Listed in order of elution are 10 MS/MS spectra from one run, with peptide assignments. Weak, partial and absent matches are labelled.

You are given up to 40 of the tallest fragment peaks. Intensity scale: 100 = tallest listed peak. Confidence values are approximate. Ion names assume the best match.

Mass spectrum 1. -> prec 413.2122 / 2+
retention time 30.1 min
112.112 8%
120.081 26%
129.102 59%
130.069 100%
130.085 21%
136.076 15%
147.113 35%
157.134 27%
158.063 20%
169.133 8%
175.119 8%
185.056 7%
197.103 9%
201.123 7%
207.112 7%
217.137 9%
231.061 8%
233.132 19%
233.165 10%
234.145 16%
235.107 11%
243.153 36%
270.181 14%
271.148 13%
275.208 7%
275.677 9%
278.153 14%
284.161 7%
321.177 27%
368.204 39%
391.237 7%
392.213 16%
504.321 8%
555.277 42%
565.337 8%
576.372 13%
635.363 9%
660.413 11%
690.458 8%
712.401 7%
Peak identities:
147.113	y1 +K
234.145	y2 +S
321.177	y3 +S
392.213	y4 +A
555.277	y5 +Y
158.063	b1 +(+26)-M
271.148	b2 +I
129.102	y1-H2O
130.085	y1-NH3
130.069	a1
243.153	a2
207.112	internal YA-CO
235.107	internal YA
136.076	imm Y
Leading candidate: (+26)-MIYASSK
Match probability: 85%
Other possibilities: nothing close
Calculated mass: 824.4102 Da; Bonds covered: 6 of 6

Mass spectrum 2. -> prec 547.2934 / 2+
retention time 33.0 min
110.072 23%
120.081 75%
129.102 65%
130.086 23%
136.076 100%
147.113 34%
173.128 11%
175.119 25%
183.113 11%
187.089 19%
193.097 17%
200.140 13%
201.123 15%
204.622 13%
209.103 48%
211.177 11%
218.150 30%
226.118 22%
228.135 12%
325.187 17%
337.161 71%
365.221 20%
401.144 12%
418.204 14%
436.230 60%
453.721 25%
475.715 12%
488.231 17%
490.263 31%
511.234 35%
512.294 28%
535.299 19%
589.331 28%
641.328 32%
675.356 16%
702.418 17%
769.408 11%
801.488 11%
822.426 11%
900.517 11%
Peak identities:
147.113	y1 +K
769.408	y7
325.187	b3 +(+26)-QGL
129.102	y1-H2O
130.086	y1-NH3
120.081	imm F
Leading candidate: (+26)-QGLSSSIFTK
Match probability: 15%
Other possibilities: LNPYAKTMR, 10%
The fragments do not clearly separate these candidates.

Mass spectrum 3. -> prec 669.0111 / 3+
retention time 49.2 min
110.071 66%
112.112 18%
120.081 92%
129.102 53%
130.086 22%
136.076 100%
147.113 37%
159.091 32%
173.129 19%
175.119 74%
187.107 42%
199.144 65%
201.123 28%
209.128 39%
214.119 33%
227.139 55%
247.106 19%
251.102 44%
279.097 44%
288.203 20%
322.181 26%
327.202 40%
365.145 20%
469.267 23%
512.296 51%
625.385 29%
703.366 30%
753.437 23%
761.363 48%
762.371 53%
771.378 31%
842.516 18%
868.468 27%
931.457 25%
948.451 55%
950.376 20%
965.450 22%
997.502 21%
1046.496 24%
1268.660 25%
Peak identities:
175.119	y1 +R
288.203	y2 +L
512.296	y4 +SH
625.385	y5 +L
753.437	y6 +Q
868.468	y7 +D
997.502	y8 +E
1268.660	y11 +GTL
703.366	y12²⁺ +H
227.139	b2 +(+26)-IS
469.267	b4 +IE
209.128	b2-H2O
112.112	a1
199.144	a2
110.071	imm H
Leading candidate: (+26)-ISIEMHGTLEDQLSHLR
Match probability: 90%
Other possibilities: nothing close
Calculated mass: 2004.0099 Da; Bonds covered: 11 of 16

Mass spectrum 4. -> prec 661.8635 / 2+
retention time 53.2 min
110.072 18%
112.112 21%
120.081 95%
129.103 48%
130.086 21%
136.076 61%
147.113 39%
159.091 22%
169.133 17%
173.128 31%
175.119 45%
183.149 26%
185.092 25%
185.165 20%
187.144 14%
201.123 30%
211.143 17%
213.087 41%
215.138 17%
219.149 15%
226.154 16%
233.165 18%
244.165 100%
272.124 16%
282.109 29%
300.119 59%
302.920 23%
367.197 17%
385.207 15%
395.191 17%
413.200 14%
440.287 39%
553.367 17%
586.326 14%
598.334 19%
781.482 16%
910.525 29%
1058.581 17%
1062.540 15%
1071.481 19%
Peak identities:
147.113	y1 +K
244.165	y2 +P
440.287	y4 +PV
553.367	y5 +I
781.482	y7 +ID
910.525	y8 +E
213.087	b2 +(+26)-EG
300.119	b3 +S
413.200	b4 +I
129.103	y1-H2O
130.086	y1-NH3
226.154	y2-H2O
282.109	b3-H2O
395.191	b4-H2O
185.092	a2
272.124	a3
385.207	a4
173.128	internal SI-CO
183.149	internal IP-CO
201.123	internal SI
211.143	internal IP
Leading candidate: (+26)-EGSIEIDIPVPK
Match probability: 90%
Other possibilities: nothing close
Calculated mass: 1321.7129 Da; Bonds covered: 8 of 11

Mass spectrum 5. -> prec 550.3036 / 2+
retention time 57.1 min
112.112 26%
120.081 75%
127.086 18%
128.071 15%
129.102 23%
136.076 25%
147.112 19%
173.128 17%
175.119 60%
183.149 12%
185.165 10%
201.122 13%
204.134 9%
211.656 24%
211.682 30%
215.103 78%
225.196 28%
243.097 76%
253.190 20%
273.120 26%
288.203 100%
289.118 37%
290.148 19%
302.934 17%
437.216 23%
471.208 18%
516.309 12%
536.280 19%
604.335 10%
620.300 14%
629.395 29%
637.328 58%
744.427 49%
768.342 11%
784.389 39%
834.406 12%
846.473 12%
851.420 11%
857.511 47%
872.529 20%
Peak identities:
175.119	y1 +R
288.203	y2 +I
516.309	y4 +LD
629.395	y5 +L
744.427	y6 +D
857.511	y7 +I
243.097	b2 +(+26)-SE
471.208	b4 +ID
215.103	a2
Leading candidate: (+26)-SEIDLLDIR
Match probability: 75%
Other possibilities: nothing close

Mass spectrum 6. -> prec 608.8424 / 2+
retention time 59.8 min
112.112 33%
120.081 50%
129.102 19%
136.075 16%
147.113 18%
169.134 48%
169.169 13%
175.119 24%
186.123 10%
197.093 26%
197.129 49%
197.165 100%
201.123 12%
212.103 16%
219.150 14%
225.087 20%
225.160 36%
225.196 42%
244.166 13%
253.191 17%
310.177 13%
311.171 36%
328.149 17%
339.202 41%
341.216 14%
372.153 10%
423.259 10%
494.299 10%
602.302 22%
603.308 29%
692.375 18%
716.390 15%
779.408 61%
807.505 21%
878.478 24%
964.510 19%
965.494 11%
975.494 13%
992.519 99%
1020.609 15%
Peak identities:
175.119	y1 +R
692.375	y6
779.408	y7 +S
878.478	y8 +V
992.519	y9 +N
225.160	b2 +(+26)-VV
339.202	b3 +N
975.494	y9-NH3
197.165	a2
Leading candidate: (+26)-VVNVSSIMSVR
Match probability: 70%
Other possibilities: nothing close

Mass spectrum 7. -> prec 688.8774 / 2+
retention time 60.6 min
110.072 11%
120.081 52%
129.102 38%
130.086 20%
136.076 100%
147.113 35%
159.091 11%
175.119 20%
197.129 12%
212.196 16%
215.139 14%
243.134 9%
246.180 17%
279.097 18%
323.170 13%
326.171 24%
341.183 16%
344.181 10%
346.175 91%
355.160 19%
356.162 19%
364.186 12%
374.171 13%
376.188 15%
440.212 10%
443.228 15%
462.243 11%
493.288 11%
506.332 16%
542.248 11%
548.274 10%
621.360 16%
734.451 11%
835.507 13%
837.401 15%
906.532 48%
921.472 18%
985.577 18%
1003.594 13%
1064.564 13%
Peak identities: nothing assigned
Leading candidate: unassigned

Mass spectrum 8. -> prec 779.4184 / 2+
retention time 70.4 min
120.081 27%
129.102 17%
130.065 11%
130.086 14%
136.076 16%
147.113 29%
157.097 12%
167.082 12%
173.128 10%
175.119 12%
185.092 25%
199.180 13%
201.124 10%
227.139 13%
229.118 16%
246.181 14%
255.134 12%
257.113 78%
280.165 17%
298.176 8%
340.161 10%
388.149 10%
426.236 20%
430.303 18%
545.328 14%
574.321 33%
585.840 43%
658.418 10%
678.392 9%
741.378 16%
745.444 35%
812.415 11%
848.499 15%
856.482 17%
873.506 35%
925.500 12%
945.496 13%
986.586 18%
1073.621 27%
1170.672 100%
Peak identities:
147.113	y1 +K
246.181	y2 +V
430.303	y4 +AL
545.328	y5 +D
658.418	y6 +L
745.444	y7 +S
873.506	y8 +Q
986.586	y9 +I
1073.621	y10 +S
1170.672	y11 +P
585.840	y11²⁺
257.113	b2 +(fo)-EV
388.149	b3 +M
129.102	y1-H2O
130.086	y1-NH3
856.482	y8-NH3
229.118	a2
157.097	internal PS-CO
167.082	internal PS-H2O
173.128	internal SI-CO
185.092	internal PS
201.124	internal SI
280.165	internal PSI-H2O
298.176	internal PSI
426.236	internal PSIQ
Leading candidate: (fo)-EVMPSIQSLDALVK
Match probability: 85%
Other possibilities: nothing close
Calculated mass: 1556.8120 Da; Bonds covered: 11 of 13

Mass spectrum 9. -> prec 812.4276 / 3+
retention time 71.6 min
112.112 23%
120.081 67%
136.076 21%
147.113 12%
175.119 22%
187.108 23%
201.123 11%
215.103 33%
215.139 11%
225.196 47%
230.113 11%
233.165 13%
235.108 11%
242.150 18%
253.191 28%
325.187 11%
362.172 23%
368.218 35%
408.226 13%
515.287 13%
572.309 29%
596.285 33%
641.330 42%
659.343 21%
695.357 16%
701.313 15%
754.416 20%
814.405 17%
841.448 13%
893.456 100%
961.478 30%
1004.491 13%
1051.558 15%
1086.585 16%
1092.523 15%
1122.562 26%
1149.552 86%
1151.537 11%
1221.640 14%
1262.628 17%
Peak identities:
147.113	y1 +K
408.226	y3 +NF
596.285	y5 +GM
695.357	y6 +V
893.456	y8 +PT
1122.562	y10 +TQ
1221.640	y11 +V
253.191	b2 +(+26)-LL
368.218	b3 +D
515.287	b4 +F
572.309	b5 +G
659.343	b6 +S
1086.585	b10
1004.491	y9-NH3
641.330	b6-H2O
754.416	b7-H2O
841.448	b8-H2O
112.112	a1
225.196	a2
201.123	internal SL
230.113	internal TQ
242.150	internal LQ
120.081	imm F
Leading candidate: (+26)-LLDFGSLSNLQVTQPTVGMNFK
Match probability: 90%
Other possibilities: nothing close
Calculated mass: 2434.2566 Da; Bonds covered: 13 of 21

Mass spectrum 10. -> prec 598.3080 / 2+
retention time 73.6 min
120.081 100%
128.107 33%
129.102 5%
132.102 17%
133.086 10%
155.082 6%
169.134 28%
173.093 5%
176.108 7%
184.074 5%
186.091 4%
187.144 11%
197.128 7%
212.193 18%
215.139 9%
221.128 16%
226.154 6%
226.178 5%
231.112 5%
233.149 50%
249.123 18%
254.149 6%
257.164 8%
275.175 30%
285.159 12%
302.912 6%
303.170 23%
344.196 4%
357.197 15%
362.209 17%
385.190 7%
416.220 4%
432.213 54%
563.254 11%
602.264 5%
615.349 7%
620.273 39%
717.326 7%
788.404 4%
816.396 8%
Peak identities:
132.102	y1 +L
233.149	y2 +T
303.170	b2 +(ac)-IF
432.213	b3 +E
563.254	b4 +M
620.273	b5 +G
717.326	b6 +P
816.396	b7 +V
215.139	y2-H2O
362.209	y3-H2O
615.349	y6-H2O
285.159	b2-H2O
602.264	b5-H2O
128.107	a1
275.175	a2
788.404	a7
155.082	internal GP
169.134	internal PV-CO
197.128	internal PV
221.128	internal FT-CO
231.112	internal FT-H2O
249.123	internal FT
254.149	internal GPV
344.196	internal PVF
385.190	internal MGPV
120.081	imm F
Leading candidate: (ac)-IFEMGPVFTL
Match probability: 90%
Other possibilities: nothing close
Calculated mass: 1194.5995 Da; Bonds covered: 8 of 9

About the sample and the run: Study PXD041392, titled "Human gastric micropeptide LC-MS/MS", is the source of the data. Sampled organism(s): Homo sapiens. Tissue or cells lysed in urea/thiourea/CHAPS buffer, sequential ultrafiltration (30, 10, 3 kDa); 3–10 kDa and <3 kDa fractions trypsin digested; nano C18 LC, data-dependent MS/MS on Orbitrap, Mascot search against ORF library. Sample conditions: extract: 3-10 kDa ultrafiltration fraction. Enzyme: trypsin. The measurements used Orbitrap Fusion Lumos as the mass spectrometer and HCD for fragmentation.